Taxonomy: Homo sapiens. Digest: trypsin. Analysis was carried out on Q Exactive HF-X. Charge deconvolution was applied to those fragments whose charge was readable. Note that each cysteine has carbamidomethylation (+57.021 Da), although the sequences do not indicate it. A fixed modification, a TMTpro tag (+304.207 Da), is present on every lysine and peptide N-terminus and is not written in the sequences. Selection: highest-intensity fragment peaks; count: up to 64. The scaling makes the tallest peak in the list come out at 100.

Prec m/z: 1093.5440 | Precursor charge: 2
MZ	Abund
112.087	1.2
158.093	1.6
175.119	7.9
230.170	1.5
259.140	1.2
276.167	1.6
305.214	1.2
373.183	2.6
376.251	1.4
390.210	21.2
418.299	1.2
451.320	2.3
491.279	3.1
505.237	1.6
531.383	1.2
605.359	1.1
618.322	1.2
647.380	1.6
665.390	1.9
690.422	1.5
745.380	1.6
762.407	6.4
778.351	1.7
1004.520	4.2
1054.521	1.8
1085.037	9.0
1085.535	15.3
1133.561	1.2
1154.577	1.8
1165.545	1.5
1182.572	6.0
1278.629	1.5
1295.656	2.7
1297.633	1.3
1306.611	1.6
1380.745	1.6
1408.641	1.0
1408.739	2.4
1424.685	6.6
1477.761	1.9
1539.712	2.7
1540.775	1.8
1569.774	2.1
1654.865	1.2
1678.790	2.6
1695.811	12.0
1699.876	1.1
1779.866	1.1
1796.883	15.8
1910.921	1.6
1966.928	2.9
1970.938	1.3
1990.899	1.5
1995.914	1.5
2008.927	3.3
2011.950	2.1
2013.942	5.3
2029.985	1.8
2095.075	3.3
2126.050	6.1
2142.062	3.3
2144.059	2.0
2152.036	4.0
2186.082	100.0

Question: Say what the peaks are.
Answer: {"imm(R-NH3)": 112.087, "y1-NH3": 158.093, "y1": 175.119, "y2-NH3": 259.140, "y2": 276.167, "whole tag": 305.214, "y3-NH3": 373.183, "b1": 376.251, "y3": 390.210, "b2": 491.279, "y4": 505.237, "y5": 618.322, "b3": 647.380, "b4-NH3": 745.380, "b4": 762.407, "y6": 778.351, "y8": 1004.520, "p-NH3++": 1085.037, "p-NH3++ M+1": 1085.535, "y9": 1133.561, "a7": 1154.577, "b7-NH3": 1165.545, "b7": 1182.572, "b8-NH3": 1278.629, "b8": 1295.656, "a9": 1380.745, "b9": 1408.739, "y11": 1424.685, "y12": 1539.712, "y13-NH3": 1678.790, "y13": 1695.811, "b12-NH3": 1779.866, "b12": 1796.883, "b13": 1910.921, "p": 2186.082}

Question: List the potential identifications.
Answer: ADRDQYELLCLDNTR (0.99)